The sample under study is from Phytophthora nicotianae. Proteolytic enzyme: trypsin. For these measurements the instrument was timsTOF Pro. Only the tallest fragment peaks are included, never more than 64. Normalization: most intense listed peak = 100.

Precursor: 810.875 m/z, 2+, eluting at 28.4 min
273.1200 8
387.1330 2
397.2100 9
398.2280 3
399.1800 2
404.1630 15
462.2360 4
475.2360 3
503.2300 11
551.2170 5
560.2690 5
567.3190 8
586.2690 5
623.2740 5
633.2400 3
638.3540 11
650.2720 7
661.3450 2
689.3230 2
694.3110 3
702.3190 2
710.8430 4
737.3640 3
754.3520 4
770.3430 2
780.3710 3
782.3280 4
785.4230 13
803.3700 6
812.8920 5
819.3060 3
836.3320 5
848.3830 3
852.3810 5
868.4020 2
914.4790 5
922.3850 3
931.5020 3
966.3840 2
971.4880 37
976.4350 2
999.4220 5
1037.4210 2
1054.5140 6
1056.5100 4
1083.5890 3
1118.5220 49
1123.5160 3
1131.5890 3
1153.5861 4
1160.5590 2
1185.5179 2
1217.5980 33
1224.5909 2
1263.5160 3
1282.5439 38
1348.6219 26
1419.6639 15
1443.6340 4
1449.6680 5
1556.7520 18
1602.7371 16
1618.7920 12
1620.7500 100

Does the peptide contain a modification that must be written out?
Yes. What should be reported: oxidation on M6.

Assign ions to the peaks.
  397.2100 y(3)
  567.3190 y(5)
  638.3540 y(6)
  785.4230 y(7)
  914.4790 y(8)
  971.4880 y(9)
  1118.5220 y(10)
  1217.5980 y(11)
  1348.6219 y(12)
  1419.6639 y(13)
  273.1200 b(3)
  404.1630 b(4)
  503.2300 b(5)
  650.2720 b(6)
  836.3320 b(8)
  387.1330 b(4)-NH3
  586.2690 b(6)-CH4SO
  633.2400 b(6)-NH3
  819.3060 b(8)-NH3
  966.3840 b(9)-NH3
  1037.4210 b(10)-NH3
  475.2360 a(5)
  1620.7500 precursor

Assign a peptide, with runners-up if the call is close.
NSAMVM[+15.9949]GEFAGLYSK, very strong